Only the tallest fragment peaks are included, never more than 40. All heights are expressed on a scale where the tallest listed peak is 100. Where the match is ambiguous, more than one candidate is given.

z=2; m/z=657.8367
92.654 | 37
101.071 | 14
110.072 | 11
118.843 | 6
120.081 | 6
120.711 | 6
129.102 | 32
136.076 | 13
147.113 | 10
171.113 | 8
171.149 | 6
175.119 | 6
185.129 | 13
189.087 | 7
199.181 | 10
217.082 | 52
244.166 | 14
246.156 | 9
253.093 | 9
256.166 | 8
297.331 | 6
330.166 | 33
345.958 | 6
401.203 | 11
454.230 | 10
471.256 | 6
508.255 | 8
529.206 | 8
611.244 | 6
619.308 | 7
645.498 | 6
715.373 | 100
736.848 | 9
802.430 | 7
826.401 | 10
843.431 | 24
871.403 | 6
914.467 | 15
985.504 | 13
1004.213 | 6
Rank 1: SELAAQPAATEAR
Probability correct: 0.99
Other candidates: none
Mods: none
Chemical formula: C54H91N17O21
Monoisotopic mass: 1313.6575 Da
Precursor mass error: +1.0 ppm
Bonds covered: 7 of 12
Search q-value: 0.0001
Species: Sparus aurata
Observed mass: 1313.659 Da
Order not fixed by the main ion series: S1-E2, P7-E11
Labelled peaks:
ion	m/z
y7	715.373
b2	217.082
b3	330.166
y8	843.431
y9	914.467
immonium Q	101.071
y10	985.504
internal LA	185.129
b4	401.203
b5-H2O	454.230
y8-NH3	826.401
y2	246.156
internal LAA	256.166
a2	189.087
y1	175.119

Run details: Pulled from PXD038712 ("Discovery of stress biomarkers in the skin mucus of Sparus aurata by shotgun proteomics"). The sample was obtained from Sparus aurata. Sample details: material: skin mucus; treatment: hypoxia. The proteins had been digested by trypsin. Analysis was carried out on Q Exactive.